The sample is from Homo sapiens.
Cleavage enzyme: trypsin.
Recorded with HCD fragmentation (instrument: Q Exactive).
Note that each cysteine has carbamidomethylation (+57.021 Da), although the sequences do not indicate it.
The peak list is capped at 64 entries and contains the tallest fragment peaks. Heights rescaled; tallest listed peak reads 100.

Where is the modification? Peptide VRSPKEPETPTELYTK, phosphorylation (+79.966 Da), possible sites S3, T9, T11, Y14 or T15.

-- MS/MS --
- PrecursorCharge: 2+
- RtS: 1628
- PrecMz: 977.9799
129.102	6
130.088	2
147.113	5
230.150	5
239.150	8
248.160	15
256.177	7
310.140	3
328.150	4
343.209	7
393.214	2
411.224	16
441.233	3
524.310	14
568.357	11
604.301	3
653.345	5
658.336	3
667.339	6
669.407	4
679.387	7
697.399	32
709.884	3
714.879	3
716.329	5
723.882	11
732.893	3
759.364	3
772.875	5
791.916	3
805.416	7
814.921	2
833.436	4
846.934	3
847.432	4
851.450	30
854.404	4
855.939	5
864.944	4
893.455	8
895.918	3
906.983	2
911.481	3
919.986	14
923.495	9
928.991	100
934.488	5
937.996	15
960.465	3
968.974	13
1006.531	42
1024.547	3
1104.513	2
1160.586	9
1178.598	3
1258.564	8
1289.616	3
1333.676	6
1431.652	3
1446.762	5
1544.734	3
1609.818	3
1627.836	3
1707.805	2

Result: site T9, VRSPKEPET[Phospho]PTELYTK. It is T9, and not T11, that fits y7 at 851.450 and b9 at 1104.513. The ion evidence from y3 at 411.224, y4 at 524.310 and y7 at 851.450 matches a modified T9 and not a modification on Y14. The evidence from b5 at 568.357, b6 at 697.399 and b8 at 923.495 fits T9 and not S3.

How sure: confident
Identified fragments: y1-H2O (129.102), y1-NH3 (130.088), y1 (147.113), y2-H2O (230.150), b2-NH3 (239.150), y2 (248.160), b2 (256.177), int PTE-H2O (310.140), int PTE (328.150), b3 (343.209), y3-H2O (393.214), y3 (411.224), int PTEL (441.233), y4 (524.310), b5 (568.357), int PTELY (604.301), y5 (653.345), b12-H3PO4++ (667.339), a6 (669.407), b6-H2O (679.387), b6 (697.399), b12++ (716.329), b13-H3PO4++ (723.882), b13++ (772.875), b14-H3PO4++ (805.416), y7-H2O (833.436), y7 (851.450), b14++ (854.404), b15-H3PO4++ (855.939), b15-H2O++ (895.918), b8 (923.495), precursor-H3PO4++ (928.991), y8-H3PO4 (934.488), precursor-H2O++ (968.974), b9-H3PO4 (1006.531), b9 (1104.513), y10-H3PO4 (1160.586), y10 (1258.564), y11-H3PO4 (1289.616), b12-H3PO4 (1333.676), b12 (1431.652), b13-H3PO4 (1446.762), b13 (1544.734), b14-H3PO4 (1609.818), b14 (1707.805)